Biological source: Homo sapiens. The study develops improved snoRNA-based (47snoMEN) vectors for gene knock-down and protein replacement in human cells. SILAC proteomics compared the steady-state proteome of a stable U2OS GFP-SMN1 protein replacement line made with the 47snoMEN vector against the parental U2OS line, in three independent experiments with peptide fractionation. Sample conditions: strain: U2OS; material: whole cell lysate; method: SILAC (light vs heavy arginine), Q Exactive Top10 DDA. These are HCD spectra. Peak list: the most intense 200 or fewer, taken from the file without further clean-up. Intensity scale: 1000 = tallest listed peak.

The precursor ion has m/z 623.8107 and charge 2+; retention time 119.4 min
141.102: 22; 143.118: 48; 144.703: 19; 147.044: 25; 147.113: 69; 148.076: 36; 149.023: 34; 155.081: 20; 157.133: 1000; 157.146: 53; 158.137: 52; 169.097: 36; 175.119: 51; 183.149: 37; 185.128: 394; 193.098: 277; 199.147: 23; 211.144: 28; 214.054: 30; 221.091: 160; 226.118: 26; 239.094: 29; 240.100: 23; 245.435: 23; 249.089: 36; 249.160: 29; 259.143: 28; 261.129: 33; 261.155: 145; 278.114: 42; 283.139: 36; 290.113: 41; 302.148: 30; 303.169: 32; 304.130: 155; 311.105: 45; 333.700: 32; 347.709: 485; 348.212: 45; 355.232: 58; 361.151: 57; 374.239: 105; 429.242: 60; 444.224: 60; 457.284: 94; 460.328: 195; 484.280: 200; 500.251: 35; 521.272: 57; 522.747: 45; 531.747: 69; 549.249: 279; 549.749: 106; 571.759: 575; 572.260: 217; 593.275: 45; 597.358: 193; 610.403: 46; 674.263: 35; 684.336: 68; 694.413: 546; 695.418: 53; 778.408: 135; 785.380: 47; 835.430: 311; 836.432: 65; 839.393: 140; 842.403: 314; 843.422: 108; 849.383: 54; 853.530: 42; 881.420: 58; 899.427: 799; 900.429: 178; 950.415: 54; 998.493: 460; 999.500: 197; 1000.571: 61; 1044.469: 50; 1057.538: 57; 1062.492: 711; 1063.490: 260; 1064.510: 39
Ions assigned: y(1) at 147.11, y(2) at 261.16, y(3) at 374.24, y(4) at 521.27, y(5) at 684.34, y(6) at 785.38, y(7) at 842.40, y(8) at 899.43, y(9) at 1062.49, y(9)(2+) at 531.75, b(2) at 185.13, y(7)-CH4SO at 778.41, y(8)-CH4SO at 835.43, y(8)-H2O at 881.42, y(9)-CH4SO at 998.49, y(9)-H2O(2+) at 522.75, b(5)-H2O at 444.22, a(2) at 157.13, internal YG-CO at 193.10, internal YG at 221.09, internal M(+15.99)L at 261.13, internal YGG at 278.11, internal YM(+15.99) at 311.11, a(2)+i at 158.14, y(8)-CH4SO+i at 836.43, y(8)+i at 900.43, y(9)-CH4SO+i at 999.50, y(9)+i at 1063.49
Top candidate: AIYGGTYM(+15.99)LNK (almost certain)
Modified residues: oxidation on M8; Intensity explained: 56%; Neutral mass: 1245.607 Da; Order not fixed by the main ion series: A1-I2